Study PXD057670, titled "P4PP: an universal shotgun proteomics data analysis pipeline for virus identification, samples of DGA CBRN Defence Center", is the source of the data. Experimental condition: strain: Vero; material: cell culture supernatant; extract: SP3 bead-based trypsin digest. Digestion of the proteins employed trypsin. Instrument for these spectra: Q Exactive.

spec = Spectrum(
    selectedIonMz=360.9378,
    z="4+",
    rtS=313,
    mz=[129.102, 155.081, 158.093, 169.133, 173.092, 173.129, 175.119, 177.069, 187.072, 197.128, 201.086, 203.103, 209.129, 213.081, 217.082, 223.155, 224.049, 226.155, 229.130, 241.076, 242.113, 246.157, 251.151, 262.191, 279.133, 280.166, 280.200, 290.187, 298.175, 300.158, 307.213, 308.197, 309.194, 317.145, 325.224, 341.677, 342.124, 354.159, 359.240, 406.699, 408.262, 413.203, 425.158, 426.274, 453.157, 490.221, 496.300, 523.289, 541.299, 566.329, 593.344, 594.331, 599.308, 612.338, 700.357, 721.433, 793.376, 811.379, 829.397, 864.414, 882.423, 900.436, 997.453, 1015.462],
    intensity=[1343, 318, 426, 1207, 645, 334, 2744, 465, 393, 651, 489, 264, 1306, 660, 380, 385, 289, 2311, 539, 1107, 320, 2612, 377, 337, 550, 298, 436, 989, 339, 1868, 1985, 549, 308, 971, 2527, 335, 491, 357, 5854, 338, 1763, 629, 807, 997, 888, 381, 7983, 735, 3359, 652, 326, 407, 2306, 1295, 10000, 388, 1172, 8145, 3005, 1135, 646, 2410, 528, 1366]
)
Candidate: KPVTDAETCHLAR
ID confidence: more likely than not, 75%
Not ruled out: another sequence or form [less likely, 25%]
Neutral mass: 1439.722 Da
Fragment assignments: 158.09 (y1-NH3), 169.13 (int. PV-CO), 173.09 (int. AE-CO), 175.12 (y1), 187.07 (int. DA), 197.13 (int. PV), 201.09 (int. AE), 209.13 (b2-NH3), 213.08 (int. CH-CO), 217.08 (int. TD), 223.16 (int. HL-CO), 226.16 (b2), 229.13 (y2-NH3), 241.08 (int. CH), 246.16 (y2), 251.15 (int. HL), 280.17 (int. PVT-H2O), 298.18 (int. PVT), 300.16 (y5^2), 307.21 (b3-H2O), 308.20 (b3-NH3), 325.22 (b3), 341.68 (y6-H2O^2), 342.12 (int. TCH), 354.16 (int. CHL), 359.24 (y3), 408.26 (b4-H2O), 413.20 (b8-NH3^2), 426.27 (b4), 496.30 (y4), 523.29 (b5-H2O), 541.30 (b5), 594.33 (b6-H2O), 599.31 (y5), 612.34 (b6), 700.36 (y6), 829.40 (y7), 882.42 (y8-H2O), 900.44 (y8), 997.45 (y9-H2O), 1015.46 (y9)